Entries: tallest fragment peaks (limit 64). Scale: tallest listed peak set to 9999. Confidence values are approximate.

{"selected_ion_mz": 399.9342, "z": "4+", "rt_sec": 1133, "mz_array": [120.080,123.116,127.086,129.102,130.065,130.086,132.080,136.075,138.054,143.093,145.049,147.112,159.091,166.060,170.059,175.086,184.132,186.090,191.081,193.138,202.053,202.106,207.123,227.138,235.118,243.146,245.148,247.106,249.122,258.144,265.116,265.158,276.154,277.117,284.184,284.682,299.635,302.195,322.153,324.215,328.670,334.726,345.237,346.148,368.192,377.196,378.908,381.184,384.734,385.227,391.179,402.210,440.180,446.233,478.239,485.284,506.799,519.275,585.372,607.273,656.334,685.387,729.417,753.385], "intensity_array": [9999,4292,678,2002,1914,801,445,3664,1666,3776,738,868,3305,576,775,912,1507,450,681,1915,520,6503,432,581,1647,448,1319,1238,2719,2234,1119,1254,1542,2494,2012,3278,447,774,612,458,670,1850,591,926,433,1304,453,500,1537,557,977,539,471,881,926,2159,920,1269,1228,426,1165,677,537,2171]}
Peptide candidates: {"FEYWAM[+15.9949]PHKDEK": "98%"}
Modified residues: oxidation on M6 | Elemental formula: C74H101N17O21S | Error: -0.1 ppm | Cleavages seen: 8 of 11 | Measured neutral mass: 1595.708 Da | Order taken from the database: F1-E2, W4-M6
Labelled peaks: {"120.08": "immonium F", "136.08": "immonium Y", "159.09": "immonium W", "249.12": "a2", "277.12": "b2", "258.14": "y2-H2O", "753.39": "y6", "129.10": "y1-H2O", "276.15": "y2", "377.20": "y6++", "519.28": "y4", "656.33": "y5", "391.18": "y3", "478.24": "int. PHKD", "147.11": "y1", "130.09": "y1-NH3", "328.67": "y5++", "381.18": "int. HKD", "440.18": "b3", "368.19": "y6-H2O++"}

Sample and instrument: Proteins were digested with trypsin. Fragmentation: HCD.